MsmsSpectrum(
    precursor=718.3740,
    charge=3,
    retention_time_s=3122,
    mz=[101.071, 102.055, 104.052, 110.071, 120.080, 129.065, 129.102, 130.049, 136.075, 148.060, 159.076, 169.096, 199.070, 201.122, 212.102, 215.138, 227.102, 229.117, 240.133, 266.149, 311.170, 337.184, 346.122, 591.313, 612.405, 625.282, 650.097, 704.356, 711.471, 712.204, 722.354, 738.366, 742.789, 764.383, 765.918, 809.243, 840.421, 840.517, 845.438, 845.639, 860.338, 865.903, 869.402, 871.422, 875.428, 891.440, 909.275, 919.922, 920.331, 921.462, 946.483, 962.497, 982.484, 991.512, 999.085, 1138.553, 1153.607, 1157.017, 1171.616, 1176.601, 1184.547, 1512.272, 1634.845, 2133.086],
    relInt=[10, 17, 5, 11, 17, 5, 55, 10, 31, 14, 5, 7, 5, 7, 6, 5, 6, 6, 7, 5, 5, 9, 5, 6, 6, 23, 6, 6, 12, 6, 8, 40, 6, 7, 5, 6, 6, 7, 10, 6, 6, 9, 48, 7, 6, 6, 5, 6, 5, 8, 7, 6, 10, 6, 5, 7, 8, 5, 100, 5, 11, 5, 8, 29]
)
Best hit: KLKEIVEESDIMLKEGYE, probability 99%
Precursor error: +1.3 ppm
Explained intensity: 49%
Bonds covered: 9 of 17
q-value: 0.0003
Measured neutral mass: 2152.100 Da
Order not fixed by the main ion series: K1-I5, S9-D10, K14-Y17
Fragment annotation: 102.055 -> imm(E) | 104.052 -> imm(M) | 130.049 -> y1-H2O+ | 136.075 -> imm(Y) | 148.060 -> y1+ | 201.122 -> internal VE-CO | 229.117 -> internal VE | 346.122 -> internal EES | 612.405 -> b5+ | 625.282 -> y5+ | 711.471 -> b6+ | 738.366 -> y6+ | 840.517 -> b7+ | 869.402 -> y7+ | 982.484 -> y8+ | 1153.607 -> b10-H2O+ | 1171.616 -> b10+ | 1184.547 -> y10+

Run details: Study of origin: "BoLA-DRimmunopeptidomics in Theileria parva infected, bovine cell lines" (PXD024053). Organism: Bos taurus. Was there a digestion step? No, the peptides were measured without protease treatment.